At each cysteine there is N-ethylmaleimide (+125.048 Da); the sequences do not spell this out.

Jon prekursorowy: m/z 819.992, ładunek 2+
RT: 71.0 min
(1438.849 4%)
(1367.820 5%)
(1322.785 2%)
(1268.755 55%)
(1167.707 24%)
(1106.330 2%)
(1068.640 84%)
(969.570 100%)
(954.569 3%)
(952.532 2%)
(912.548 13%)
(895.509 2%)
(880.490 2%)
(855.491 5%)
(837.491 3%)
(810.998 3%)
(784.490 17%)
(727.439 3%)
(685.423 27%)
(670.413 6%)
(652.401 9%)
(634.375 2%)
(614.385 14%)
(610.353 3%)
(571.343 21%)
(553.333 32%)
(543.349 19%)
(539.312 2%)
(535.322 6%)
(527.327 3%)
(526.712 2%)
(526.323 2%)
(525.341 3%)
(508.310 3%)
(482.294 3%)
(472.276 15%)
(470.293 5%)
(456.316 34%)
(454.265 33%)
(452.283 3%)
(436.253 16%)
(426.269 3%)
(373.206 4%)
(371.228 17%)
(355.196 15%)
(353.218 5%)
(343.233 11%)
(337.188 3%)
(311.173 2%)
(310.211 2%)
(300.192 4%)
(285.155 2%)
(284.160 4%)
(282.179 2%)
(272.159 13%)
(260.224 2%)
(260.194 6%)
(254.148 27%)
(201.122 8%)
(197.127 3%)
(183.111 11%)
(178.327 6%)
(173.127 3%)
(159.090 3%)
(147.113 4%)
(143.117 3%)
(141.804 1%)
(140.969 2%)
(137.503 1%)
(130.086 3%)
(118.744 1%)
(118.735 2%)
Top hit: VTAVTVVGQVAASPVLK [99%]
Elemental formula: C74H131N19O22; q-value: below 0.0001; Observed mass: 1637.969 Da
Peak annotations: 130.086 [y1-NH3], 147.113 [y1], 173.127 [a2], 183.111 [b2-H2O], 197.127 [PV internal], 201.122 [b2], 254.148 [b3-H2O], 260.194 [y2], 272.159 [b3], 282.179 [VTV-H2O internal], 284.160 [SPV internal], 285.155 [VGQ internal], 300.192 [VTV internal], 310.211 [PVL internal], 343.233 [a4], 353.218 [b4-H2O], 355.196 [ASPV internal], 371.228 [b4], 373.206 [TAVT internal], 454.265 [b5-H2O], 456.316 [y4], 472.276 [b5], 525.341 [y5-H2O], 526.323 [y5-NH3], 543.349 [y5], 553.333 [b6-H2O], 571.343 [b6], 614.385 [y6], 652.401 [b7-H2O], 670.413 [b7], 685.423 [y7], 727.439 [b8], 784.490 [y8], 855.491 [b9], 912.548 [y9], 969.570 [y10], 1068.640 [y11], 1167.707 [y12], 1268.755 [y13], 1367.820 [y14], 1438.849 [y15]

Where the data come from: The study covers Yarrowia lipolytica and Rhodotorula toruloides. Sample details: strain: IFO0880; material: cells; method: label-free data-dependent acquisition, Orbitrap Fusion Lumos. The protein sample was treated with trypsin for digestion. Method used for fragmentation: HCD.